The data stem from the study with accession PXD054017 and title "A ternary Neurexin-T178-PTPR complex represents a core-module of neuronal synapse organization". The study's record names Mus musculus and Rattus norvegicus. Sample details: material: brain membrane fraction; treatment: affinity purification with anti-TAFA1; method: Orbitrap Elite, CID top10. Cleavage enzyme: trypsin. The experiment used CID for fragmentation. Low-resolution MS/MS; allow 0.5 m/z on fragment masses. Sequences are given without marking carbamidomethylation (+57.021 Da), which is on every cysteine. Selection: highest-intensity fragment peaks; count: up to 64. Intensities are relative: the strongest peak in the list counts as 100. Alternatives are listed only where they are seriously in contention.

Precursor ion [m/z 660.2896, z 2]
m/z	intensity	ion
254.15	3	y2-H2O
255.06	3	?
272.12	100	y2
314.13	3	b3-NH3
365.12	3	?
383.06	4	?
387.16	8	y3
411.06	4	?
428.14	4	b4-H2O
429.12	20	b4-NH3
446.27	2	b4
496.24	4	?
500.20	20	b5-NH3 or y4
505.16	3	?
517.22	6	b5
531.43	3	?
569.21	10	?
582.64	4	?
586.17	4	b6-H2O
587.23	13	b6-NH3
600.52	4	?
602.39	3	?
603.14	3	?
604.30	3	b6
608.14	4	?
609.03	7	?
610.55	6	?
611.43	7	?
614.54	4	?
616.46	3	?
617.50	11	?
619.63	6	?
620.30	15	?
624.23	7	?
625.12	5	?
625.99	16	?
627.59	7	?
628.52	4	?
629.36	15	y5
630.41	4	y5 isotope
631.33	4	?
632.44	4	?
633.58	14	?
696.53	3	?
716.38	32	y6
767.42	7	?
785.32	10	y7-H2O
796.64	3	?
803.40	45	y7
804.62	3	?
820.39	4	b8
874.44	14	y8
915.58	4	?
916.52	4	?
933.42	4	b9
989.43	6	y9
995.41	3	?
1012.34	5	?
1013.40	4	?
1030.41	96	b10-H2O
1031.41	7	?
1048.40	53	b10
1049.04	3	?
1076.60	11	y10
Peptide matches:
#1 QDSDASSELDPR - near certain, 99%
Modified residues: none; Elemental formula: C51H82N16O25; Theoretical neutral mass: 1318.5637 Da; Precursor mass error: +0.7 ppm; Intensity explained: 69%; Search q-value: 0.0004; Neutral mass: 1318.565 Da; Order taken from the database: Q1-D2, P11-R12